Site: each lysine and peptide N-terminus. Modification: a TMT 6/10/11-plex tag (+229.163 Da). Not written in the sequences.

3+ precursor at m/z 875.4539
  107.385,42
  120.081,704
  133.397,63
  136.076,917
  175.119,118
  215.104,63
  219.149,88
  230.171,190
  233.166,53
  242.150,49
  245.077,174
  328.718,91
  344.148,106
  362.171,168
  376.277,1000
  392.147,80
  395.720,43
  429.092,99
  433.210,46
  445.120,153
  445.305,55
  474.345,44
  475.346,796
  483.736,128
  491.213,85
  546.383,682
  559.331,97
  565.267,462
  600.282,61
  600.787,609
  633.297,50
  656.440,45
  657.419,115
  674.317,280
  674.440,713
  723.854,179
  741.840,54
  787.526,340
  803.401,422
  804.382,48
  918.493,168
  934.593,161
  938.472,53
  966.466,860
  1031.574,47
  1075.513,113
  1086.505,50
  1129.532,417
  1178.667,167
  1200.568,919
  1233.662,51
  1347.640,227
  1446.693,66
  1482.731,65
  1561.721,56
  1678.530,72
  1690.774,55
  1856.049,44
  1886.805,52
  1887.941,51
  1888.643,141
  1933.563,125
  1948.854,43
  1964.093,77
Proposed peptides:
1. ITDDEYYAFVDEFIQAVK [90%]
Molecular formula: C117[13C]8H184N22[15N]2O37 | Error: -2.5 ppm | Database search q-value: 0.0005
Interpreted peaks:
  107.385,42 <?>
  120.081,704 <immonium F>
  133.397,63 <?>
  136.076,917 <immonium Y>
  175.119,118 <?>
  215.104,63 <int VD>
  219.149,88 <?>
  230.171,190 <tag ion>
  233.166,53 <?>
  242.150,49 <int IQ>
  245.077,174 <int DE>
  328.718,91 <?>
  344.148,106 <int VDE>
  362.171,168 <int FVD>
  376.277,1000 <y1>
  392.147,80 <int DEF>
  395.720,43 <?>
  429.092,99 <?>
  433.210,46 <int AFVD>
  445.120,153 <?>
  445.305,55 <?>
  474.345,44 <?>
  475.346,796 <y2>
  483.736,128 <?>
  491.213,85 <int FVDE>
  546.383,682 <y3>
  559.331,97 <b3>
  565.267,462 <?>
  600.282,61 <?>
  600.787,609 <?>
  633.297,50 <?>
  656.440,45 <?>
  657.419,115 <y4-NH3>
  674.317,280 <?>
  674.440,713 <y4>
  723.854,179 <?>
  741.840,54 <?>
  787.526,340 <y5>
  803.401,422 <b5>
  804.382,48 <?>
  918.493,168 <?>
  934.593,161 <y6>
  938.472,53 <a6>
  966.466,860 <b6>
  1031.574,47 <?>
  1075.513,113 <?>
  1086.505,50 <?>
  1129.532,417 <b7>
  1178.667,167 <y8>
  1200.568,919 <b8>
  1233.662,51 <?>
  1347.640,227 <b9>
  1446.693,66 <b10>
  1482.731,65 <?>
  1561.721,56 <b11>
  1678.530,72 <?>
  1690.774,55 <b12>
  1856.049,44 <?>
  1886.805,52 <?>
  1887.941,51 <?>
  1888.643,141 <?>
  1933.563,125 <?>
  1948.854,43 <?>
  1964.093,77 <?>

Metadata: Digestion of the proteins employed trypsin. Peptide fragmentation: HCD.